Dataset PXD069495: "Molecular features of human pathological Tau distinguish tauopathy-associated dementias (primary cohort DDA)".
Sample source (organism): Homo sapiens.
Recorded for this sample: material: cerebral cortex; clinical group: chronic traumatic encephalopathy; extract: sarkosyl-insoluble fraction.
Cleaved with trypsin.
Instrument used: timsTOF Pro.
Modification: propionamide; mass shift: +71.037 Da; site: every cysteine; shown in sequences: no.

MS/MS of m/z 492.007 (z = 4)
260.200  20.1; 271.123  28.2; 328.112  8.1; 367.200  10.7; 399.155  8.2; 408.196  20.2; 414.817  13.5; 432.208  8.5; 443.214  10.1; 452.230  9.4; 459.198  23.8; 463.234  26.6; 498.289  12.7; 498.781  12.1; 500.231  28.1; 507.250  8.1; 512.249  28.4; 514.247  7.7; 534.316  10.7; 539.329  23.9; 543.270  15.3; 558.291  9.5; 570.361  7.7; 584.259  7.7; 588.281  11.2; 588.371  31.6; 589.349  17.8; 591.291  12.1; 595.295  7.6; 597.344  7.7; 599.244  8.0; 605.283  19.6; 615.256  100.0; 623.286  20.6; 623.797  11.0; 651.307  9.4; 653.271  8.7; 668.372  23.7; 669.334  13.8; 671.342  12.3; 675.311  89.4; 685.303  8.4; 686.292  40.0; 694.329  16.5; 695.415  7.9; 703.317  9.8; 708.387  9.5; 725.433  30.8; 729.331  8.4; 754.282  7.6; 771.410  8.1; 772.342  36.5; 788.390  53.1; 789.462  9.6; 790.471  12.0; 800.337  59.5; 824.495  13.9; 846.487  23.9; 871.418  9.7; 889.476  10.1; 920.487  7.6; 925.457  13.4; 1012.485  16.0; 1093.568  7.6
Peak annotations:
260.200: y2
271.123: b2-NH3
328.112: internal-PDD
399.155: internal-PDDA
498.289: y10²⁺
500.231: b4
570.361: y6-H2O
588.371: y6
615.256: b5
686.292: b6
725.433: y7
772.342: a7
800.337: b7
824.495: y8
Peptide matches:
#1 MRPDDANVAGNVHGGTILK (99%)
PTMs: none; Calculated mass: 1963.9898 Da; Explained intensity: 36%; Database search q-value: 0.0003; Organism: Homo sapiens; Observed mass: 1963.999 Da; Termini: one end was not made by the enzyme